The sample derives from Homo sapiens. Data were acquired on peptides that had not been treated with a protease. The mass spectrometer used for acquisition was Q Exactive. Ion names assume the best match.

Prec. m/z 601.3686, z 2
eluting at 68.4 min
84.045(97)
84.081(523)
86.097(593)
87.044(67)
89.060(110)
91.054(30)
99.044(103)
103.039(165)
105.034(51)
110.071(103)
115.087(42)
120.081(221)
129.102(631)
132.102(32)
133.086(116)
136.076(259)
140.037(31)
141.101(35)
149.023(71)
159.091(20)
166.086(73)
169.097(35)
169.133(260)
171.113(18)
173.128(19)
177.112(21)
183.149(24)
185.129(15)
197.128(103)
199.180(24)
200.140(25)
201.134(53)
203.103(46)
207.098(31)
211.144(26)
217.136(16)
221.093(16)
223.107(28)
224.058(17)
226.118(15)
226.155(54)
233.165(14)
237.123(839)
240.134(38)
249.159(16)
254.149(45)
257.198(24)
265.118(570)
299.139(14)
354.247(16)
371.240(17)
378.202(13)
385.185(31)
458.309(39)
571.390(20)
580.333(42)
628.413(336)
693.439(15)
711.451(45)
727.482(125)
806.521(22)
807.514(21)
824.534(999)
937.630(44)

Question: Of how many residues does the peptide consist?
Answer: A total of 11 residues.

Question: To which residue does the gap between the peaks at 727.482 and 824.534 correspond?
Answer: That is a gap of 97.052, so it matches proline (P) (residue mass 97.053).

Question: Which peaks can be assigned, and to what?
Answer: 86.10 [immonium L/I], 132.10 [y1], 136.08 [immonium Y], 169.13 [PV-CO internal], 171.11 [GL internal], 183.15 [IP-CO internal], 197.13 [PV internal], 211.14 [IP internal], 237.12 [a2], 254.15 [PVG internal], 265.12 [b2], 378.20 [b3], 458.31 [y4], 571.39 [y5], 628.41 [y6], 727.48 [y7], 807.51 [y8-NH3], 824.53 [y8]

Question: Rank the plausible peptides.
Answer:
* TYIPVGLGRLL	99%

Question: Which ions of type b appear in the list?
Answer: b2 and b3.

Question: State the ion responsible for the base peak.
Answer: Identity of m/z 824.534: y8 - the last 8 residues (PVGLGRLL), charge 1+.